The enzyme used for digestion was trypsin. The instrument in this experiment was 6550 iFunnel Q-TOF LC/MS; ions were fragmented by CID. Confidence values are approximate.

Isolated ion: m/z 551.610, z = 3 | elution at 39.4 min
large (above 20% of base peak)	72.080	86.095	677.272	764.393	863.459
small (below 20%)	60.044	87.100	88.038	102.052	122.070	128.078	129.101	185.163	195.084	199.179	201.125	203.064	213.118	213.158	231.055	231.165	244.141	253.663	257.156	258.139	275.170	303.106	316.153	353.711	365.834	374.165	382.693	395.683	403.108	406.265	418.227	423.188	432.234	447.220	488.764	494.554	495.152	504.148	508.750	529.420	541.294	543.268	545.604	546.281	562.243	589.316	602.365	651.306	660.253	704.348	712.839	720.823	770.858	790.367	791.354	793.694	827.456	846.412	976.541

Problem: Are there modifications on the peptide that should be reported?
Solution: Modifications to report: none.

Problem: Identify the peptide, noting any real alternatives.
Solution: LVGHVEEVIDDGDQK (confident)

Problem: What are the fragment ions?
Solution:
| m/z | ion |
|---|---|
| 72.080 | imm. V |
| 86.095 | imm. L/I |
| 88.038 | imm. D |
| 129.101 | y1-H2O |
| 185.163 | a2 |
| 213.158 | b2 |
| 253.663 | b5²⁺ |
| 275.170 | y2 |
| 382.693 | b7²⁺ |
| 395.683 | y7²⁺ |
| 403.108 | int DDGD |
| 432.234 | b8²⁺ |
| 447.220 | y4 |
| 545.604 | precursor-H2O³⁺ |
| 546.281 | b10²⁺ |
| 562.243 | y5 |
| 660.253 | y6-NH3 |
| 677.272 | y6 |
| 720.823 | y13²⁺ |
| 764.393 | b7 |
| 790.367 | y7 |
| 863.459 | b8 |
| 976.541 | b9 |